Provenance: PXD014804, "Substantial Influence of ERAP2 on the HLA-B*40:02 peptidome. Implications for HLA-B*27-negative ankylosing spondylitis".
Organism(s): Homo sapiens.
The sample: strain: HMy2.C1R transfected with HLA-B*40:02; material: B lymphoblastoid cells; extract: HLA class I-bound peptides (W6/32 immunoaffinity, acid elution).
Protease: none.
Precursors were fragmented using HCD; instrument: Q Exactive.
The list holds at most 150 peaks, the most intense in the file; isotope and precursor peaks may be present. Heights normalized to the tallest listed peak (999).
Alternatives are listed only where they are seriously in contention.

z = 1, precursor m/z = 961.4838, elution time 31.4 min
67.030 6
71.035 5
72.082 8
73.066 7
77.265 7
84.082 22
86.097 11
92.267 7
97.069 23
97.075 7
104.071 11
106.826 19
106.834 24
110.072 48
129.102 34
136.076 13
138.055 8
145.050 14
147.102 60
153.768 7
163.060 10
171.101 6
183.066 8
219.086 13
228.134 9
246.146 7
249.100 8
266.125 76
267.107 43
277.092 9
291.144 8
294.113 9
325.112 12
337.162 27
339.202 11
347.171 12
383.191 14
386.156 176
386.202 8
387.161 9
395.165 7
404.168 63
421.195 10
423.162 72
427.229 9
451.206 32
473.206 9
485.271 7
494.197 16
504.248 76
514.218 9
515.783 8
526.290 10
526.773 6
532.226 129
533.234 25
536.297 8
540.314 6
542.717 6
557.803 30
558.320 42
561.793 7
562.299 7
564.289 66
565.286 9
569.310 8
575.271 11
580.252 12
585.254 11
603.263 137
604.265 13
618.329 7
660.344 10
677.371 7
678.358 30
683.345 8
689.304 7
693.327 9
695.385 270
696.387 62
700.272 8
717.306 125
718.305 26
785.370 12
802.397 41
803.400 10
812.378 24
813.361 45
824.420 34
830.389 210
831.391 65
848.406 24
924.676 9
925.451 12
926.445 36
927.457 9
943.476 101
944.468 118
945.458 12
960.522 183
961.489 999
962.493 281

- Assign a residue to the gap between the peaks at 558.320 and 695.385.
  Between the peaks lies a gap of 137.065, matching histidine (H), for which the residue mass is 137.059.

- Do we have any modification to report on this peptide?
  No modifications to list.

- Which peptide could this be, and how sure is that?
  HEHQANLL [99%]

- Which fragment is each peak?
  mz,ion
558.320,y5
695.385,y6
824.420,y7
267.107,b2
404.168,b3
532.226,b4
603.263,b5
717.306,b6
830.389,b7
678.358,y6-NH3
514.218,b4-H2O
585.254,b5-H2O
700.272,b6-NH3
812.378,b7-H2O
813.361,b7-NH3
575.271,a5
802.397,a7
943.476,precursor-H2O
961.489,precursor
228.134,int. NL
266.125,int. HQ
337.162,int. HQA
395.165,int. EHQ
427.229,int. QANL
451.206,int. HQAN
86.097,immonium L/I
110.072,immonium H
533.234,b4 isotope
604.265,b5 isotope
696.387,y6 isotope
718.305,b6 isotope
803.400,a7 isotope
831.391,b7 isotope
962.493,precursor isotope

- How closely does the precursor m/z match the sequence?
  That is an error of -1.3 ppm, since the calculated m/z is 961.4850.